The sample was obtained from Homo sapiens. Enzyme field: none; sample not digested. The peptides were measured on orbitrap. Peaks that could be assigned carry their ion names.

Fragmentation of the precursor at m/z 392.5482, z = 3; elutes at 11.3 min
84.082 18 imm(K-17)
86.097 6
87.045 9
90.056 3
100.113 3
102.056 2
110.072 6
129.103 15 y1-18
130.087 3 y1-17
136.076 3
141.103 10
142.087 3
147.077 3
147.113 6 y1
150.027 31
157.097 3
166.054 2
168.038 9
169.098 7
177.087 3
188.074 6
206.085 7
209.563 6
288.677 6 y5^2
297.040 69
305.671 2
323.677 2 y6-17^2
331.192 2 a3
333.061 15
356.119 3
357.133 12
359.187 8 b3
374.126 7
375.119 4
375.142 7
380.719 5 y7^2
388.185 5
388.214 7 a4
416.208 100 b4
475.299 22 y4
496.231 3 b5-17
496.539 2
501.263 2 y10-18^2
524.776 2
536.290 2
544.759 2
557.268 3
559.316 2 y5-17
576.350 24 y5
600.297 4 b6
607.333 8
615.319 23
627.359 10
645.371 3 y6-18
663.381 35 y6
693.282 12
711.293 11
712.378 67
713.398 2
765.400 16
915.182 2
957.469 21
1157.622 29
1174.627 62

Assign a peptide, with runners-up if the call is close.
RMAGPSTTRAK, confident, 99%

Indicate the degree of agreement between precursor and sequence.
Taking 392.5486 as the calculated m/z, the error equals -1.1 ppm.

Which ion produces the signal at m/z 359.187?
At m/z 359.187 the ion is b3, which denotes the first 3 residues (RMA), charge 1+.

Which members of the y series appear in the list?
y1, y4, y5, y6 and y7.

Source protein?
t-SNARE domain-containing protein 1 (TSNARE1, Q96NA8), residues 112 to 122.